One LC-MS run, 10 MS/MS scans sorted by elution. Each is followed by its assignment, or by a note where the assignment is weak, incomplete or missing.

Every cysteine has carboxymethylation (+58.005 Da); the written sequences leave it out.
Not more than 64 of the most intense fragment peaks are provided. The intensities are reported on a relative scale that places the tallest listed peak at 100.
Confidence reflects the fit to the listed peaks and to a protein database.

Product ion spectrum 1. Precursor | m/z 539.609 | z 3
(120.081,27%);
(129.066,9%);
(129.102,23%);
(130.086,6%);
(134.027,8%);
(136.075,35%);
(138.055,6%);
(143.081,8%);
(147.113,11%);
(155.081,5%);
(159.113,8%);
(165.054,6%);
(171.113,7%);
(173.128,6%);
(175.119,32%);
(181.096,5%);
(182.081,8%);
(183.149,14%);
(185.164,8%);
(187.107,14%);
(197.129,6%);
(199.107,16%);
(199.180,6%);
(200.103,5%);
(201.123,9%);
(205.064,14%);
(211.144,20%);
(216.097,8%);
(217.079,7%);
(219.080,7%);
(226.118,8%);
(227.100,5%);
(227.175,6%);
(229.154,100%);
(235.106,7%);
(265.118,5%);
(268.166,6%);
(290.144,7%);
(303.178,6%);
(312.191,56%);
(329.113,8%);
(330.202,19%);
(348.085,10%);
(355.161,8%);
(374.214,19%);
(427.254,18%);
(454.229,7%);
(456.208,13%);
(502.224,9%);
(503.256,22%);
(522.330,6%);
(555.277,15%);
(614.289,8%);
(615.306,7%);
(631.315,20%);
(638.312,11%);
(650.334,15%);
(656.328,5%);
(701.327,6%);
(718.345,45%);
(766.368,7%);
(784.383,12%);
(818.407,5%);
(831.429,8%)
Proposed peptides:
1. TPQEVTQISQEAQR with an M+2 precursor | 0.99
Peak identities:
| m/z | ion |
|---|---|
| 175.119 | y1 +R |
| 303.178 | y2 +Q |
| 374.214 | y3 +A |
| 503.256 | y4 +E |
| 631.315 | y5 +Q |
| 718.345 | y6 +S |
| 831.429 | y7 +I |
| 199.107 | b2 +TP |
| 456.208 | b4 +QE |
| 555.277 | b5 +V |
| 656.328 | b6 +T |
| 784.383 | b7 +Q |
| 614.289 | y5-NH3 |
| 181.096 | b2-H2O |
| 638.312 | b6-H2O |
| 766.368 | b7-H2O |
| 171.113 | a2 |
| 355.161 | internal PQE |
| 454.229 | internal PQEV |

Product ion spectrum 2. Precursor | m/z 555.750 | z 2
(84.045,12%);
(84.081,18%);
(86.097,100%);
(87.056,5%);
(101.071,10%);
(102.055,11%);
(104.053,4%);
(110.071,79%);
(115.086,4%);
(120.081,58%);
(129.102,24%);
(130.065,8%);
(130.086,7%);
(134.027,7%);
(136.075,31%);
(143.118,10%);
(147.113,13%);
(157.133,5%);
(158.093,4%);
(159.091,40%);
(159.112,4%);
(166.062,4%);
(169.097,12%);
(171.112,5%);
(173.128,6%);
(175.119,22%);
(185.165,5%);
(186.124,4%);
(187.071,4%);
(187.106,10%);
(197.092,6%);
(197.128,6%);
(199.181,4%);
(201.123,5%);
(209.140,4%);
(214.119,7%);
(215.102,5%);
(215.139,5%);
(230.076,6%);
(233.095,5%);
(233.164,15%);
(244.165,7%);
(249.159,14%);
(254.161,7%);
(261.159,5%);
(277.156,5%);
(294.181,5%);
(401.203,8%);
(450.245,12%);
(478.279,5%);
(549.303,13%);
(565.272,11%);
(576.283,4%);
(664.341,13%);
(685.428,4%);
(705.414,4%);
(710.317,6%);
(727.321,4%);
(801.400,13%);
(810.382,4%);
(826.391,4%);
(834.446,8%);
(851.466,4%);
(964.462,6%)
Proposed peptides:
1. VDWCPTGFK | 0.80
Peak identities:
| m/z | ion |
|---|---|
| 147.113 | y1 +K |
| 294.181 | y2 +F |
| 549.303 | y5 +PTG |
| 710.317 | y6 +C |
| 215.102 | b2 +VD |
| 129.102 | y1-H2O |
| 130.086 | y1-NH3 |
| 277.156 | y2-NH3 |
| 197.092 | b2-H2O |
| 187.106 | a2 |
| 84.081 | K-NH3 immonium |
| 120.081 | F immonium |
| 159.091 | W immonium |

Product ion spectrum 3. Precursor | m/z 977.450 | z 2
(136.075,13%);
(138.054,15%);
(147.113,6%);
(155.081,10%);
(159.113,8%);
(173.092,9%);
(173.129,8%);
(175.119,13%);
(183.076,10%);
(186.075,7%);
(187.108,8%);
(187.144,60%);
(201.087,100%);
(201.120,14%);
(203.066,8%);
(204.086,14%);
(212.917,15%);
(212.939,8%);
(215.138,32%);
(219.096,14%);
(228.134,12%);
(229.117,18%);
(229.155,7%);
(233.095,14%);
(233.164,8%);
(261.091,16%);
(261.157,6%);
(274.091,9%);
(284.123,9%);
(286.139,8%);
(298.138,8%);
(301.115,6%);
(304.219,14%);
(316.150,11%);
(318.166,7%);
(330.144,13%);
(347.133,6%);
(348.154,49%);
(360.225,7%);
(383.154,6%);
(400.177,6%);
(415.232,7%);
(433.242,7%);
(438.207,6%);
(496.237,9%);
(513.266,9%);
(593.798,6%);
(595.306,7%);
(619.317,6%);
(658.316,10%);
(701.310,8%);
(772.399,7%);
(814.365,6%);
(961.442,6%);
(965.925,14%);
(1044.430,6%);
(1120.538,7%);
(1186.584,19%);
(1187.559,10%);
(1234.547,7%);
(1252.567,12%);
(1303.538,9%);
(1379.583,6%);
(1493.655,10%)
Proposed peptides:
1. EAFLNTEEKGDSLDSVEA | 0.85
Peak identities:
| m/z | ion |
|---|---|
| 219.096 | y2 +EA |
| 318.166 | y3 +V |
| 1493.655 | y14 |
| 201.087 | b2 +EA |
| 348.154 | b3 +F |
| 1234.547 | b11 |
| 183.076 | b2-H2O |
| 330.144 | b3-H2O |
| 658.316 | b6-H2O |
| 173.092 | a2 |
| 298.138 | internal DSL-H2O |
| 316.150 | internal DSL |

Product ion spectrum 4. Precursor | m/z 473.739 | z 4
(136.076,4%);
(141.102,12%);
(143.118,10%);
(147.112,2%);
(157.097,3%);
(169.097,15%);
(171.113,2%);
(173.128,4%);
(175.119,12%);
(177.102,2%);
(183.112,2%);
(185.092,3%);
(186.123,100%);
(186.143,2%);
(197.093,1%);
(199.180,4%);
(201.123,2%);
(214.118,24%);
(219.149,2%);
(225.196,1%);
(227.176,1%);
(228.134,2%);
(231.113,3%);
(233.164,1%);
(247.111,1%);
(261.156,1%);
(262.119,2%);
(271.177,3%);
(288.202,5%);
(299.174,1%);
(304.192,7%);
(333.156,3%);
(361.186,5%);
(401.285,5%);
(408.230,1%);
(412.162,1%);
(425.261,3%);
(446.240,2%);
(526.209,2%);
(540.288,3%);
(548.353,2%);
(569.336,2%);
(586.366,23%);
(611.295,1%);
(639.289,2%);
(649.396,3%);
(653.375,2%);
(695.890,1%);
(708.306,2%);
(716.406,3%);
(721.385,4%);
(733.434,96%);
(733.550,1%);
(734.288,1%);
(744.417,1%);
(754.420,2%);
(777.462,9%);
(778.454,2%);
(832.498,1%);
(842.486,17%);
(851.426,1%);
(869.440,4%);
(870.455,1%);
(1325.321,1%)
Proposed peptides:
1. CLHGGLSPSIDTLDHIR | 0.90
Peak identities:
| m/z | ion |
|---|---|
| 175.119 | y1 +R |
| 288.202 | y2 +I |
| 425.261 | y3 +H |
| 540.288 | y4 +D |
| 653.375 | y5 +L |
| 754.420 | y6 +T |
| 869.440 | y7 +D |
| 412.162 | b3 +CLH |
| 526.209 | b5 +GG |
| 639.289 | b6 +L |
| 271.177 | y2-NH3 |
| 408.230 | y3-NH3 |
| 851.426 | y7-H2O |
| 708.306 | b7-H2O |
| 247.111 | a2 |
| 611.295 | a6 |

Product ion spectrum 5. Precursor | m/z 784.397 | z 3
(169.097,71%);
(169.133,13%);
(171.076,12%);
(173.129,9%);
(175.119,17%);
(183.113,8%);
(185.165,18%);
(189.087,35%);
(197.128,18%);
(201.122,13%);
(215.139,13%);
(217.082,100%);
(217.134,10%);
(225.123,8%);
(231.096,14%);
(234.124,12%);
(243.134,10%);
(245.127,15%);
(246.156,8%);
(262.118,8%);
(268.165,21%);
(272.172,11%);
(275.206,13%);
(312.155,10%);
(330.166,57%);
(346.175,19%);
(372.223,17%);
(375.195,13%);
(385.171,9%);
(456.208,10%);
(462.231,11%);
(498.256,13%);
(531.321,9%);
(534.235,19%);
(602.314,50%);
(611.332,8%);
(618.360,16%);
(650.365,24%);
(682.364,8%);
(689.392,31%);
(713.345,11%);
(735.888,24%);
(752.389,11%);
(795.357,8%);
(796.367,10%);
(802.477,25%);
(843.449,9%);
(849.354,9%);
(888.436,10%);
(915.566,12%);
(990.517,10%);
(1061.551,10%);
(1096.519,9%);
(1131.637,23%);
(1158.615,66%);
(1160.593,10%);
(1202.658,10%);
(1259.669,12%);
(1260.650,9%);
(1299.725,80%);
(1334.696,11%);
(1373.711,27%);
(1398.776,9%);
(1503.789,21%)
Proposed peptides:
1. SEIVTETSPFTPAFLQPDDKK with an M+1 precursor | 0.99
Peak identities:
| m/z | ion |
|---|---|
| 275.206 | y2 +KK |
| 602.314 | y5 +PDD |
| 843.449 | y7 +LQ |
| 990.517 | y8 +F |
| 1061.551 | y9 +A |
| 1158.615 | y10 +P |
| 1259.669 | y11 +T |
| 1503.789 | y13 +PF |
| 752.389 | y13++ |
| 217.082 | b2 +SE |
| 330.166 | b3 +I |
| 372.223 | y3-H2O |
| 713.345 | y6-NH3 |
| 312.155 | b3-H2O |
| 189.087 | a2 |
| 346.175 | internal PFT |
| 456.208 | internal PDDK |

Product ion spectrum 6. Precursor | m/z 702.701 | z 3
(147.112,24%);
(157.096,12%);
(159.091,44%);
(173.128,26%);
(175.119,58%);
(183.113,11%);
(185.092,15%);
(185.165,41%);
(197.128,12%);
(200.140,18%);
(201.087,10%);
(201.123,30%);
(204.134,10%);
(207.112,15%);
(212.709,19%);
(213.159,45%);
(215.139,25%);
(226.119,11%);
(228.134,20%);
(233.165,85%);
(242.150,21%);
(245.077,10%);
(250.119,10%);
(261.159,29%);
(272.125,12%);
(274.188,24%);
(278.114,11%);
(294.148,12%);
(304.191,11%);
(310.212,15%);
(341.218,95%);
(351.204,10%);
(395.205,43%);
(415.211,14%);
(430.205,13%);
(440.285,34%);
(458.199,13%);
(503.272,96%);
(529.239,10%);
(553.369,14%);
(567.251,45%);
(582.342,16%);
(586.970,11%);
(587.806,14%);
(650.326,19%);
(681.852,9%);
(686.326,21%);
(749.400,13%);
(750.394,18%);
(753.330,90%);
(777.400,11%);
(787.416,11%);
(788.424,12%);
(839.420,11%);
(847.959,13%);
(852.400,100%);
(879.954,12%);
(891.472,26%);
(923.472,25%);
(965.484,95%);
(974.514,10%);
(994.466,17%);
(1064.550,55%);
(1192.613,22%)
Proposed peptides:
1. FISPFGHGLRPLDVEFM(ox)K | 0.25
Peak identities:
| m/z | ion |
|---|---|
| 147.112 | y1 +K |
| 294.148 | y2 +M(ox) |
| 879.954 | y15++ |
| 586.970 | y15+++ |
| 923.472 | y16++ +S |
| 261.159 | b2 +FI |
| 847.959 | y15-CH4SO++ |
| 891.472 | y16-CH4SO++ |
| 1192.613 | b11-NH3 |
| 233.165 | a2 |

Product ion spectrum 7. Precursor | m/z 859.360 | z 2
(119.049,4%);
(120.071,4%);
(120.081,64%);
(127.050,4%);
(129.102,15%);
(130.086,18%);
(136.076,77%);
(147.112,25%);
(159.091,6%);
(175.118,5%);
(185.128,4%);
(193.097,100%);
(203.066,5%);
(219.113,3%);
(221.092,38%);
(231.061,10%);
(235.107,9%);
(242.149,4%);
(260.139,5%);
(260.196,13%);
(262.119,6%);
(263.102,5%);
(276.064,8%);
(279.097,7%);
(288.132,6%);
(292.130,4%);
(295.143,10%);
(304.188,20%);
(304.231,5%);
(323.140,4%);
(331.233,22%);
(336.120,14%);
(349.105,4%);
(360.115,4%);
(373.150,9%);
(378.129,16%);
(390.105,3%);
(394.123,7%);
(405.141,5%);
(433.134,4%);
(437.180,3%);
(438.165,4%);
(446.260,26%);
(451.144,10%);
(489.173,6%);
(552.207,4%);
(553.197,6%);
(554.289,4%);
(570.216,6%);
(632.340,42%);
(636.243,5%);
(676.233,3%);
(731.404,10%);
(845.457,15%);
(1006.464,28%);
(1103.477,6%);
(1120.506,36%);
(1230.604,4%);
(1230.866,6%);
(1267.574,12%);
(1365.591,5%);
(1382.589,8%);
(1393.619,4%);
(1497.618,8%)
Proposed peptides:
1. GYDDFNCNVWDALK | 0.99
Peak identities:
| m/z | ion |
|---|---|
| 147.112 | y1 +K |
| 260.196 | y2 +L |
| 331.233 | y3 +A |
| 446.260 | y4 +D |
| 632.340 | y5 +W |
| 731.404 | y6 +V |
| 845.457 | y7 +N |
| 1006.464 | y8 +C |
| 1120.506 | y9 +N |
| 1267.574 | y10 +F |
| 1382.589 | y11 +D |
| 1497.618 | y12 +D |
| 221.092 | b2 +GY |
| 336.120 | b3 +D |
| 451.144 | b4 +D |
| 129.102 | y1-H2O |
| 130.086 | y1-NH3 |
| 1103.477 | y9-NH3 |
| 433.134 | b4-H2O |
| 193.097 | a2 |
| 185.128 | internal AL |
| 203.066 | internal DD-CO |
| 231.061 | internal DD |
| 235.107 | internal DF-CO |
| 262.119 | internal FN |
| 263.102 | internal DF |
| 276.064 | internal NC |
| 279.097 | internal YD |
| 373.150 | internal WDA |
| 378.129 | internal DDF |
| 390.105 | internal NCN |
| 394.123 | internal YDD |
| 489.173 | internal NCNV |
| 120.081 | F immonium |
| 136.076 | Y immonium |
| 159.091 | W immonium |

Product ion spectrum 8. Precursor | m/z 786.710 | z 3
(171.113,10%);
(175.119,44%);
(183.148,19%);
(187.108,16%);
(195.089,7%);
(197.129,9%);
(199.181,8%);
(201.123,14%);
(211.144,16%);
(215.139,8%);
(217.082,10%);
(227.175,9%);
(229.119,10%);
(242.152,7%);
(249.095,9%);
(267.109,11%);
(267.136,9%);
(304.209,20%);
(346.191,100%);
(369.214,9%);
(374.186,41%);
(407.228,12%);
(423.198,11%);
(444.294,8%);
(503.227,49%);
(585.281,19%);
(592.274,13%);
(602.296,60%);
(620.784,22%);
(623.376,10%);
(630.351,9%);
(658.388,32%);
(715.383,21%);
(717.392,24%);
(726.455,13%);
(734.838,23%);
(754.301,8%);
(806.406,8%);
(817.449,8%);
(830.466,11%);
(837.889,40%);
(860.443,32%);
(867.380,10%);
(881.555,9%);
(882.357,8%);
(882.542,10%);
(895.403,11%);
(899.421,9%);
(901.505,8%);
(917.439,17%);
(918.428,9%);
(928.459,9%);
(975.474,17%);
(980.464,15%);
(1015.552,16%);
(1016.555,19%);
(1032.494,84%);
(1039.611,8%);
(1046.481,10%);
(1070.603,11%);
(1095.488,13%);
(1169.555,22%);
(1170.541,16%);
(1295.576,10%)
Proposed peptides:
1. TM(ox)MACGGSIQTSVNALSADVLGR with an M+2 precursor | 0.60
2. TMM(ox)ACGGSIQTSVNALSADVLGR with an M+2 precursor | 0.25
Peak identities, taking the likeliest candidate:
| m/z | ion |
|---|---|
| 175.119 | y1 +R |
| 444.294 | y4 +VLG |
| 630.351 | y6 +AD |
| 717.392 | y7 +S |
| 830.466 | y8 +L |
| 901.505 | y9 +A |
| 1015.552 | y10 +N |
| 249.095 | b2 +TM(ox) |
| 407.228 | y8-NH3++ |
| 980.464 | y20-NH3++ |
| 1016.555 | y10 isotope |

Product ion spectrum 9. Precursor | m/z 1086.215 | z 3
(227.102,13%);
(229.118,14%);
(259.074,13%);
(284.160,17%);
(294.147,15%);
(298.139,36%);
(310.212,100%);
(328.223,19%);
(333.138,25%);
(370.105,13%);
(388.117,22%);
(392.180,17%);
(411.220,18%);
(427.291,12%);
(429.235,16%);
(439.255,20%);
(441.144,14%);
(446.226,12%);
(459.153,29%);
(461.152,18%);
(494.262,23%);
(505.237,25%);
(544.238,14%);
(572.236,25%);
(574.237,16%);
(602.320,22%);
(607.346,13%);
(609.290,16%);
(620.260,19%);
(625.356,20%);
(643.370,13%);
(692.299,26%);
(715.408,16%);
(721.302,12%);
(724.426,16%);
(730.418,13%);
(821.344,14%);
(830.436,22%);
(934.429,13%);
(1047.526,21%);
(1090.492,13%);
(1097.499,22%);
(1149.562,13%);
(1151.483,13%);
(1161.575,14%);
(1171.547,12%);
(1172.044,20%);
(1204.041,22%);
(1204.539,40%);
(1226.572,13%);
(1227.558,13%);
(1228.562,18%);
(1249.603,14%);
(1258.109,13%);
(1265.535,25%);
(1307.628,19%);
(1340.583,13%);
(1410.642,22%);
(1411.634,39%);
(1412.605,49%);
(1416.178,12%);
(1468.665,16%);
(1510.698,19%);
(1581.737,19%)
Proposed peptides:
1. LTIVDTVGFGDQINKDDSYKPIVEYIDAQ | 0.90
Peak identities:
| m/z | ion |
|---|---|
| 333.138 | y3 +DAQ |
| 446.226 | y4 +I |
| 609.290 | y5 +Y |
| 1047.526 | y9 |
| 1258.109 | y22++ |
| 1307.628 | y23++ +V |
| 328.223 | b3 +LTI |
| 427.291 | b4 +V |
| 643.370 | b6 +DT |
| 721.302 | y6-NH3 |
| 1249.603 | y22-NH3++ |
| 310.212 | b3-H2O |
| 625.356 | b6-H2O |
| 724.426 | b7-H2O |
| 392.180 | internal VEY |
| 429.235 | internal TIVD |
| 439.255 | internal PIVE |
| 602.320 | internal PIVEY |

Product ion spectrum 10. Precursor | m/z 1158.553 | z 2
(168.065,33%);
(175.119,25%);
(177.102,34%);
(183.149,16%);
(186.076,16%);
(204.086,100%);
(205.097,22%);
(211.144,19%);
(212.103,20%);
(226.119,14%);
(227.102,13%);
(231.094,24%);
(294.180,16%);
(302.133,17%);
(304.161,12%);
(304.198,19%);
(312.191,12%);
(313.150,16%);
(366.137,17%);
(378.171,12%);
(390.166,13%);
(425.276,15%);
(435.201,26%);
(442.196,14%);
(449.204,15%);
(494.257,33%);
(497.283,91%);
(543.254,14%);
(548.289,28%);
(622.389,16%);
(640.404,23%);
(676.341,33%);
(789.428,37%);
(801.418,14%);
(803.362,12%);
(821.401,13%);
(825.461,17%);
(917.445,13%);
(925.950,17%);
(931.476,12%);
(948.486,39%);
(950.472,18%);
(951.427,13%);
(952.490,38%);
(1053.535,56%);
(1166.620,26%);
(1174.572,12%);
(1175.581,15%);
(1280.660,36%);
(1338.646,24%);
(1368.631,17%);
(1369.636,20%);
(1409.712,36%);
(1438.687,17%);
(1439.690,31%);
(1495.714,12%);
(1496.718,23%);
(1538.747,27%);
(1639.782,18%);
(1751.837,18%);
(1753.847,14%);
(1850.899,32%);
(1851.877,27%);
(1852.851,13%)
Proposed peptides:
1. KSPLTICFPEYTGPSAFTEAV | 0.85
Peak identities:
| m/z | ion |
|---|---|
| 821.401 | y8 |
| 1368.631 | y13 |
| 640.404 | b6 |
| 801.418 | b7 +C |
| 948.486 | b8 +F |
| 1174.572 | b10 +PE |
| 1438.687 | b12 +YT |
| 1495.714 | b13 +G |
| 622.389 | b6-H2O |
| 1175.581 | b10 isotope |
| 1369.636 | y13 isotope |

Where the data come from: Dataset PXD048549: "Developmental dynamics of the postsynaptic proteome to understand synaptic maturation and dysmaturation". Species in the dataset: Callithrix jacchus and Mus musculus. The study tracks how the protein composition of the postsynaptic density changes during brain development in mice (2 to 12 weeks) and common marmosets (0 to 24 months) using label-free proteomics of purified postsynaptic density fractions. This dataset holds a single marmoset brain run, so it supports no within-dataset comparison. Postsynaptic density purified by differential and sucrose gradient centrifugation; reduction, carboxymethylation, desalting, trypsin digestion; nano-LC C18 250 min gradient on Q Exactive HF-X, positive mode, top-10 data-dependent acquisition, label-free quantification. Protease: trypsin. Peptides were fragmented with HCD and the spectra were recorded on Q Exactive HF-X.